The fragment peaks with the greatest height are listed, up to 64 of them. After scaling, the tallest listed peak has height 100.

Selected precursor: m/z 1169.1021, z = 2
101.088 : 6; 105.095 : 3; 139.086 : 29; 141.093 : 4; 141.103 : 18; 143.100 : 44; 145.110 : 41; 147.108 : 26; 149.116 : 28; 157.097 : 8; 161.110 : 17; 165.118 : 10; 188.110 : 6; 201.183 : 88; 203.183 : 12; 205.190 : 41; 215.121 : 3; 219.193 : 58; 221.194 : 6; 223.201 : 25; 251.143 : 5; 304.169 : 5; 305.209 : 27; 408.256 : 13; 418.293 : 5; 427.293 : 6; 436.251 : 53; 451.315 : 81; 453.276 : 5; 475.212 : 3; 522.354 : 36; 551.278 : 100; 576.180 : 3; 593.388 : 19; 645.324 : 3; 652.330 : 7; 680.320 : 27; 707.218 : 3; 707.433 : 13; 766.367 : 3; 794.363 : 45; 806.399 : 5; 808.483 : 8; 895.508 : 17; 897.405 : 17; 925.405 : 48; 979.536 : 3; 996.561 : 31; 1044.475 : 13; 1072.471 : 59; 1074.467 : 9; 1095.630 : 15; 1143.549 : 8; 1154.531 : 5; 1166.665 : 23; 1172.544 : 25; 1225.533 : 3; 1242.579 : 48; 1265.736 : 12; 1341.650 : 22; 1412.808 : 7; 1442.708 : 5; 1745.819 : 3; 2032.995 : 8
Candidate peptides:
* [iTRAQ8plex]-MDENMFVAVTSTNAAK[iTRAQ8plex] (confident)
Mods: an iTRAQ 8-plex tag on the N-terminus and an iTRAQ 8-plex tag on K16 | Elemental formula: C86[13C]14H165N25[15N]2O32S2 | Error: -3.0 ppm | Intensity explained: 57% | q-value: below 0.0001 | Source protein: Dihydropyrimidinase like 3 (A0A3Q1GHY4) | Position in protein: 375-390 | Species: Acanthochromis polyacanthus | Measured neutral mass: 2336.190 Da | Residues the ladder does not order: none
Fragment ions:
101.088 : 6 (?); 105.095 : 3 (?); 139.086 : 29 (?); 141.093 : 4 (?); 141.103 : 18 (?); 143.100 : 44 (?); 145.110 : 41 (?); 147.108 : 26 (?); 149.116 : 28 (?); 157.097 : 8 (?); 161.110 : 17 (?); 165.118 : 10 (?); 188.110 : 6 (?); 201.183 : 88 (?); 203.183 : 12 (?); 205.190 : 41 (?); 215.121 : 3 (?); 219.193 : 58 (?); 221.194 : 6 (?); 223.201 : 25 (?); 251.143 : 5 (?); 304.169 : 5 (?); 305.209 : 27 (whole tag); 408.256 : 13 (a1); 418.293 : 5 (?); 427.293 : 6 (?); 436.251 : 53 (b1); 451.315 : 81 (y1); 453.276 : 5 (?); 475.212 : 3 (?); 522.354 : 36 (y2); 551.278 : 100 (b2); 576.180 : 3 (?); 593.388 : 19 (y3); 645.324 : 3 (?); 652.330 : 7 (a3); 680.320 : 27 (b3); 707.218 : 3 (?); 707.433 : 13 (y4); 766.367 : 3 (a4); 794.363 : 45 (b4); 806.399 : 5 (?); 808.483 : 8 (y5); 895.508 : 17 (y6); 897.405 : 17 (a5); 925.405 : 48 (b5); 979.536 : 3 (y7-NH3); 996.561 : 31 (y7); 1044.475 : 13 (a6); 1072.471 : 59 (b6); 1074.467 : 9 (?); 1095.630 : 15 (y8); 1143.549 : 8 (?); 1154.531 : 5 (?); 1166.665 : 23 (y9); 1172.544 : 25 (?); 1225.533 : 3 (?); 1242.579 : 48 (b8); 1265.736 : 12 (y10); 1341.650 : 22 (b9); 1412.808 : 7 (y11); 1442.708 : 5 (b10); 1745.819 : 3 (?); 2032.995 : 8 (?)

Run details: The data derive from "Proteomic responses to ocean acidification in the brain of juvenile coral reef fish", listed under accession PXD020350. The specimen is from Acanthochromis polyacanthus. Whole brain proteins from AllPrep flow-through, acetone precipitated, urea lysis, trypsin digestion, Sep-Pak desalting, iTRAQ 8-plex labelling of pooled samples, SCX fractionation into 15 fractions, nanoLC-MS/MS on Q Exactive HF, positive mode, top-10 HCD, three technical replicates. The sample: material: whole brain; time: juvenile, 5 weeks old; extract: protein, tryptic peptides, SCX fractionated; mixed channels: control and elevated CO2 (short-term, long-term, inter-generational) for sensitive and tolerant parental phenotypes. The digesting enzyme was trypsin. The experiment used Q Exactive HF as its mass spectrometer.